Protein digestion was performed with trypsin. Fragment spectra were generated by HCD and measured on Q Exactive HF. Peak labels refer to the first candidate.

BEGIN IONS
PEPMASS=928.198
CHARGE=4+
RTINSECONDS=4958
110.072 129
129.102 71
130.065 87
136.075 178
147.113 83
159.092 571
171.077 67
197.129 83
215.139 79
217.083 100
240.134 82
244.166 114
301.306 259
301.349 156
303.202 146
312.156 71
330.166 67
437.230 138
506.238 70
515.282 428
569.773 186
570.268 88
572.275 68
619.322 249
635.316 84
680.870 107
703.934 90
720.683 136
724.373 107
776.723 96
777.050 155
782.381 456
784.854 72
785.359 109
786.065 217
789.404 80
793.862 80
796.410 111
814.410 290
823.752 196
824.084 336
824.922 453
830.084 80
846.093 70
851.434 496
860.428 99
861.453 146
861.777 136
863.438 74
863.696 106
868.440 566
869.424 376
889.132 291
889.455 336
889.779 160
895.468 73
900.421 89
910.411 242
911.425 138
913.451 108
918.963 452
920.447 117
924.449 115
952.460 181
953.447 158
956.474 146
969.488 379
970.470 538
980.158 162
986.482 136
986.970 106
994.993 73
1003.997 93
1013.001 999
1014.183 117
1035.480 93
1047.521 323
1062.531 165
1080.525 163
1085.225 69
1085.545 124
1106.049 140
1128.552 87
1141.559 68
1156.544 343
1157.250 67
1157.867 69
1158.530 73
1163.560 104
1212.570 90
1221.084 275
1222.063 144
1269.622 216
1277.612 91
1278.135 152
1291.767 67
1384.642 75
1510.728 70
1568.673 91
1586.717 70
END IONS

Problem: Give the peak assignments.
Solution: 147.11 (y1); 303.20 (y3); 515.28 (y5); 680.87 (y13(2+)); 724.37 (y14(2+)); 796.41 (y16(2+)); 824.92 (y17(2+)); 868.44 (y18(2+)); 918.96 (y19(2+)); 969.49 (y20(2+)); 1013.00 (y21(2+)); 1062.53 (y22(2+)); 1106.05 (y23(2+)); 1163.56 (y24(2+)); 1221.08 (y25(2+)); 1277.61 (y26(2+)); 506.24 (b4); 619.32 (b5); 782.38 (b6); 869.42 (b7); 970.47 (b8); 1156.54 (b9); 1269.62 (b10); 635.32 (b10(2+)); 1384.64 (b11); 1586.72 (b13); 793.86 (b13(2+)); 129.10 (y1-H2O); 1004.00 (y21-H2O(2+)); 1212.57 (y25-NH3(2+)); 952.46 (b8-H2O); 953.45 (b8-NH3); 569.77 (b9-H2O(2+)); 570.27 (b9-NH3(2+)); 1568.67 (b13-H2O); 784.85 (b13-H2O(2+)); 785.36 (b13-NH3(2+)); 1128.55 (a9); 197.13 (int(LT-H2O)); 215.14 (int(LT)); 312.16 (int(PDV)); 110.07 (imm. H); 136.08 (imm. Y); 159.09 (imm. W)

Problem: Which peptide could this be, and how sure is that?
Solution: RDSFLYSTWLDDSVSTTSGGSSPGLTRSPHPDVGK
Est. probability: 99%
Close rivals: none

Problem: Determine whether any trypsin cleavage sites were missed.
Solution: The missed-cleavage count is 2, with no cut after R1 and R27.

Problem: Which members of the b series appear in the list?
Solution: b4, b5, b6, b7, b8, b9, b10, b11 and b13.

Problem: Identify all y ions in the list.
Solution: y1, y3, y5, y13, y14, y16, y17, y18, y19, y20, y21, y22, y23, y24, y25 and y26.